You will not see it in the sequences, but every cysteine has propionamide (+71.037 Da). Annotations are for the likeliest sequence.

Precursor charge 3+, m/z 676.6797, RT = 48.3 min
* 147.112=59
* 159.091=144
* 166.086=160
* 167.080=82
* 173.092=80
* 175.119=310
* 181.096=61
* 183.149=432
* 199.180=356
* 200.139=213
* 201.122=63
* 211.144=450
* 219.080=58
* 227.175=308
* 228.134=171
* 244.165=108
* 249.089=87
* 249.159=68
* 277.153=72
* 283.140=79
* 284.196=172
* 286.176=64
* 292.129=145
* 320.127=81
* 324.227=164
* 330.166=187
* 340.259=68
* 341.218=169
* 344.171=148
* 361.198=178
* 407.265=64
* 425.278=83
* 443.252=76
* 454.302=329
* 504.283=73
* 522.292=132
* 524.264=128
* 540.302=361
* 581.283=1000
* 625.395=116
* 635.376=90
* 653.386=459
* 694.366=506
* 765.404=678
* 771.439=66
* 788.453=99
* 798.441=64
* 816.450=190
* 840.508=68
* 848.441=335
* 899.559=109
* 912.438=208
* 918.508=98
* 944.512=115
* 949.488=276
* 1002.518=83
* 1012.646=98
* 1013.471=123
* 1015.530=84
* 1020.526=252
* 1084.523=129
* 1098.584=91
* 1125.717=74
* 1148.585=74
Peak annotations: 175.12 = y1, 361.20 = y2, 524.26 = y3, 581.28 = y4, 694.37 = y5, 765.40 = y6, 912.44 = y7, 1084.52 = y9, 211.14 = b2, 324.23 = b3, 425.28 = b4, 540.30 = b5, 653.39 = b6, 816.45 = b7, 944.51 = b8, 344.17 = y2-NH3, 848.44 = y7-CH4SO, 949.49 = y8-CH4SO, 1020.53 = y9-CH4SO, 1148.59 = y10-CH4SO, 407.27 = b4-H2O, 522.29 = b5-H2O, 635.38 = b6-H2O, 798.44 = b7-H2O, 1098.58 = b10-H2O, 183.15 = a2, 625.40 = a6, 788.45 = a7, 173.09 = int. AT, 199.18 = int. LL-CO, 219.08 = int. M[Oxidation]A, 227.18 = int. LL, 249.09 = int. TM[Oxidation], 249.16 = int. LY-CO, 277.15 = int. LY, 292.13 = int. YQ, 320.13 = int. ATM[Oxidation], 330.17 = int. LTD, 443.25 = int. LLTD, 159.09 = Imm-W
Call: PLLTDLYQATM[Oxidation]ALGYWR 99%
PTMs: oxidation on M11
Precursor error: -0.7 ppm
Intensity explained: 77%
Bonds covered: 14 of 16
Organism: Homo sapiens
Order taken from the database: P1-L2, A9-T10

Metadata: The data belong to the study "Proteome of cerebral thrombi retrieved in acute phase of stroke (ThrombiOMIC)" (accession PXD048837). Sample from Homo sapiens. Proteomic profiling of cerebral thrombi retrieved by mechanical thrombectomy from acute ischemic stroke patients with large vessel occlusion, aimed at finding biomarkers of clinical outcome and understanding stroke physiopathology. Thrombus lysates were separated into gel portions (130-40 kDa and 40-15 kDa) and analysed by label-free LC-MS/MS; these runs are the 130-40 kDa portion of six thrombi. The sample: material: cerebral thrombus; clinical group: acute ischemic stroke with large vessel occlusion; treatment: mechanical thrombectomy; extract: gel portion 130-40 kDa, in-gel tryptic digest. Proteins were digested with trypsin. These are HCD spectra acquired on Q Exactive.